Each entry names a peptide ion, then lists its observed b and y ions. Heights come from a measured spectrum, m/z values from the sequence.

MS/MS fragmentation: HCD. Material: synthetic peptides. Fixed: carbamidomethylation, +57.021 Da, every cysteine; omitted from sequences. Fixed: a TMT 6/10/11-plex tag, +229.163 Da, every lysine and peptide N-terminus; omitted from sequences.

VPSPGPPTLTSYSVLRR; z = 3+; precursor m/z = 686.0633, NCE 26
[175.119, 211] y1
[329.239, 526] b1
[513.323, 105] b3
[667.398, 368] b5
[695.396, 105] y12^2
[772.433, 263] y14^2
[815.949, 53] y15^2
[861.503, 53] b7
[864.476, 1000] y16^2
[941.535, 105] b16^2

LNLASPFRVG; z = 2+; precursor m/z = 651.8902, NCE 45
[175.108, 110] y2
[331.209, 130] y3
[343.254, 650] b1
[457.297, 1000] b2
[478.277, 60] y4
[564.840, 80] b8^2
[570.381, 830] b3
[575.330, 290] y5
[641.418, 720] b4
[662.362, 110] y6
[728.450, 810] b5
[733.399, 180] y7
[846.483, 120] y8
[960.526, 290] y9
[972.572, 80] b7

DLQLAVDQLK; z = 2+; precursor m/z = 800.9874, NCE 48
[345.197, 1000] b1
[376.276, 230] y1
[458.281, 340] b2
[489.360, 80] y2
[586.340, 550] b3
[617.418, 50] y3
[699.424, 160] b4
[732.445, 30] y4
[770.461, 90] b5
[831.514, 10] y5
[869.529, 20] b6
[984.556, 30] b7